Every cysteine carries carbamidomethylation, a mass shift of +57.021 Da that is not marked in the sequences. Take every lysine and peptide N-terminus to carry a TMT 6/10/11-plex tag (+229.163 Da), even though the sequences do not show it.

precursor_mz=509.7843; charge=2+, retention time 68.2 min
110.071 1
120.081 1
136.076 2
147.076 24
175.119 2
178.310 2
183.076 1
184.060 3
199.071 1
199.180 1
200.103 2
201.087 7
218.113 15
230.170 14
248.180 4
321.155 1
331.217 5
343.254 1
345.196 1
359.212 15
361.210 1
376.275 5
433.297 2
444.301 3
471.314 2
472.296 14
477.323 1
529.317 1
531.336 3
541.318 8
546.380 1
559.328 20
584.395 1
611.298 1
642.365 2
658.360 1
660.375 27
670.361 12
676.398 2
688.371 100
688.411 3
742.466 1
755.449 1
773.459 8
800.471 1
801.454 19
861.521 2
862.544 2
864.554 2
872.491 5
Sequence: ELSEIAQ (0.99)
Precursor error: -0.5 ppm
Cleavages seen: 6 of 6
From protein: Fructose-bisphosphate aldolase B (Aldob, Q91Y97)
Species: Mus musculus
Measured neutral mass: 1017.554 Da
Peptide ends: one end was not made by the enzyme
Annotated peaks:
147.08 y1
200.10 y2-18
201.09 y2-17
218.11 y2
230.17 tag ion
331.22 a1
359.21 b1
444.30 a2
472.30 b2
531.34 a3
541.32 b3-18
559.33 b3
660.38 a4
670.36 b4-18
688.37 b4
773.46 a5
801.45 b5
872.49 b6

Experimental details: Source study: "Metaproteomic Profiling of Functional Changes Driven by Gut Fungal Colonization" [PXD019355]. This sample is of Mus musculus origin. Gnotobiotic mice were colonized with a bacterial consortium, a fungal consortium, both, or kept germ-free to study how gut fungi change the host proteome. Jejunal tissue was analysed with TMT 6-plex labelling, with several samples mixed in each run. Recorded for this sample: material: jejunal tissue. The digesting enzyme was trypsin. Instrument: Orbitrap Fusion Lumos (fragmentation by HCD).